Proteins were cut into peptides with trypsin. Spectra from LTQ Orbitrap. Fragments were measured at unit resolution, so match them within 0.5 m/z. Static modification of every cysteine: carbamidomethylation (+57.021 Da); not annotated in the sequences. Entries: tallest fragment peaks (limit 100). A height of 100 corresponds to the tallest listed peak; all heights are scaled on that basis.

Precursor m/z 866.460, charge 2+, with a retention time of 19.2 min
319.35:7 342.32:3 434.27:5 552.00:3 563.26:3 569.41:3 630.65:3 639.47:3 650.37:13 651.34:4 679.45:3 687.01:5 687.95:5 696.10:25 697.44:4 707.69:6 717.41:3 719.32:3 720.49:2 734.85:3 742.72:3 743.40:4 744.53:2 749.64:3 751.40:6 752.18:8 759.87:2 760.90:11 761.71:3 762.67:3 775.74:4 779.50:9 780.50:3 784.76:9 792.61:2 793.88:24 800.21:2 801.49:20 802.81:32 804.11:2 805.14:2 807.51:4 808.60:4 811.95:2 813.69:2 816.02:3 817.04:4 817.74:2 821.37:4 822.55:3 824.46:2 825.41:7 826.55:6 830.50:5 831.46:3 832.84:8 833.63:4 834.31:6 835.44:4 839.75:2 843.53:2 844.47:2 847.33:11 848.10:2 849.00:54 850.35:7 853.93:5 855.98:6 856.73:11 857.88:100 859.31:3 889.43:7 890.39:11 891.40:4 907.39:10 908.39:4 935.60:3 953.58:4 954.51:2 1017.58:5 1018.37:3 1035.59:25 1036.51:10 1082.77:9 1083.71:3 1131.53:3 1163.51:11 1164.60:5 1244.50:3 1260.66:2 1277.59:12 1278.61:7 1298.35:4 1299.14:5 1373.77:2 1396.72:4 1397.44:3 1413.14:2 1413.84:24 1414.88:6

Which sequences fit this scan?
VLELNKKQESEDTAK
ID confidence: 0.99

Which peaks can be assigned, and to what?
319.35	y3
434.27	y4
563.26	y5
650.37	y6
779.50	y7
907.39	y8
1035.59	y9
1163.51	y10
1277.59	y11
696.10	y12(2+)
342.32	b3
569.41	b5
697.44	b6
953.58	b8
1082.77	b9
1413.84	b12
889.43	y8-H2O
890.39	y8-NH3
1017.58	y9-H2O
1260.66	y11-NH3
1373.77	y12-NH3
679.45	b6-H2O
807.51	b7-H2O
935.60	b8-H2O
1396.72	b12-NH3
857.88	p-H2O(2+)
651.34	y6+i
780.50	y7+i
891.40	y8-NH3+i
908.39	y8+i
954.51	b8+i
1036.51	y9+i
1083.71	b9+i
1164.60	y10+i
1278.61	y11+i
1414.88	b12+i

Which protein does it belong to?
Tyrosine-protein phosphatase non-receptor type 6 (Ptpn6, P29351), residues 227 to 241.

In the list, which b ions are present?
b3, b5, b6, b8, b9 and b12.

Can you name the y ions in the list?
y3, y4, y5, y6, y7, y8, y9, y10, y11 and y12.

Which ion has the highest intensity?
The ion p-H2O(2+) gives the peak at m/z 857.88; it corresponds to the whole peptide after loss of water.